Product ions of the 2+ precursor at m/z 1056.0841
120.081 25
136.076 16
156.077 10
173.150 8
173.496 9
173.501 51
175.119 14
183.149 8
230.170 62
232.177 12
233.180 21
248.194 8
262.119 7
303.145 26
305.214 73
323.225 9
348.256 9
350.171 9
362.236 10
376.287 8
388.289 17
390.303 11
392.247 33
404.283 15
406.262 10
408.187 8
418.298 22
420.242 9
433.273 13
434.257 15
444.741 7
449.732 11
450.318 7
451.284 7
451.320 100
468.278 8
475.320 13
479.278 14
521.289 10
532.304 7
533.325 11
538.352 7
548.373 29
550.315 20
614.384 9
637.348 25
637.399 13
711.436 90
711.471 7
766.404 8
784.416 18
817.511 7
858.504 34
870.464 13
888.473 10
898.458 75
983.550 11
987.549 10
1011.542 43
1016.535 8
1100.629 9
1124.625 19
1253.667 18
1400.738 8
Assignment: (+304.21)-SSASFNIIEFPYK(+304.21) (99%)
Share of listed intensity explained: 56%
Species: Rattus norvegicus
Observed mass: 2110.154 Da
Order not fixed by the main ion series: none
Ion assignments:
120.08 F immonium
136.08 Y immonium
262.12 int FN
305.21 cleaved tag
392.25 b1
451.28 a2
451.32 y1
479.28 b2
532.30 b3-H2O
550.32 b3
614.38 y2
637.35 b4
711.44 y3
766.40 b5-H2O
784.42 b5
858.50 y4
870.46 a6
898.46 b6
983.55 a7
987.55 y5
1011.54 b7
1100.63 y6
1124.63 b8
1253.67 b9
1400.74 b10

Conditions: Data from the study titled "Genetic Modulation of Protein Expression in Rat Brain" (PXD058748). The biological source of the sample is Rattus norvegicus. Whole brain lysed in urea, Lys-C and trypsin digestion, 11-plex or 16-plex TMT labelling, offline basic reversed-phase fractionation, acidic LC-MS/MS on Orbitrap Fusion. Sample details: material: whole brain. The proteins were cleaved with trypsin. The instrument was Orbitrap Fusion, and the fragmentation method was HCD.